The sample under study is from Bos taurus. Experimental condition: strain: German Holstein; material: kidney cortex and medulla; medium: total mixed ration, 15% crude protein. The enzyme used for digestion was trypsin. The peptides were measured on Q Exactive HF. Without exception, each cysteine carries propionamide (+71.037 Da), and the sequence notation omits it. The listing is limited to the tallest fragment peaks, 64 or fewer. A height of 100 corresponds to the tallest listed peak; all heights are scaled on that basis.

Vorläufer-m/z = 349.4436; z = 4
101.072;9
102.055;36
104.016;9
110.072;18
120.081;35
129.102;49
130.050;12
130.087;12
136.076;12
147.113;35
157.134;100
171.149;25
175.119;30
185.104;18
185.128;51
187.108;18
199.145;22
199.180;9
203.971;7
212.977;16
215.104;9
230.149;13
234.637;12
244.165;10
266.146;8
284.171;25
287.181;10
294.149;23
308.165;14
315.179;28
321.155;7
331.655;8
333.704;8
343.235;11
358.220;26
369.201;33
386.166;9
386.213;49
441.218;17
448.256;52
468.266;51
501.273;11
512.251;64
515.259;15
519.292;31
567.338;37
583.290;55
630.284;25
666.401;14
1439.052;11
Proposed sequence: RASAEDVVVVHGR
Match confidence: 99%
Lower-ranked matches: none
Mods: none; Molecular formula: C58H99N21O19; Monoisotopic mass: 1393.7426 Da; Bonds covered: 9 of 12; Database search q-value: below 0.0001; Protein match: Acetyl-CoA acyltransferase 1 (ACAA1, Q3ZC41); Position in protein: 32-44; Neutral mass: 1393.745 Da
Fragment annotation:
- 102.055: immonium E
- 110.072: immonium H
- 175.119: y1
- 185.104: y3²⁺
- 234.637: y4²⁺
- 284.171: y5²⁺
- 287.181: a3
- 315.179: b3
- 333.704: y6²⁺
- 358.220: a4
- 369.201: y3
- 386.213: b4
- 468.266: y4
- 515.259: b5
- 567.338: y5
- 630.284: b6
- 666.401: y6